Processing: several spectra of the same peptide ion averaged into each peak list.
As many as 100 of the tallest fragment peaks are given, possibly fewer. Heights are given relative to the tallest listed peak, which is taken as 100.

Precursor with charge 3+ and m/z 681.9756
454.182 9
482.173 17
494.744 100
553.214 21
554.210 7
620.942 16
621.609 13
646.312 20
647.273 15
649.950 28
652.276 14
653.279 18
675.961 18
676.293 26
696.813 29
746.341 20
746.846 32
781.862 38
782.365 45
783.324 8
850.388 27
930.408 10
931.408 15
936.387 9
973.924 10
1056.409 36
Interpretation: PSC[Carbamidomethyl]HAVMTGDWRPSATDR
ID confidence: 99%
Modifications: carbamidomethylation on C3
Chemical formula: C84H130N28O28S2
Matched intensity: 81%
Peak identities: 454.182 a4, 482.173 b4, 494.744 y8^2+, 553.214 b5, 554.210 b5 13C, 646.312 y6, 652.276 b6, 675.961 parent-18^3+, 676.293 parent-17^3+, 696.813 y12^2+, 746.341 y13^2+, 746.846 y13^2+ 13C, 781.862 y14^2+, 782.365 y14^2+ 13C, 783.324 b7, 850.388 y15^2+, 930.408 y16^2+, 973.924 y17^2+, 1056.409 b10

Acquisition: Organism of origin: Zea mays. Method used for fragmentation: CID.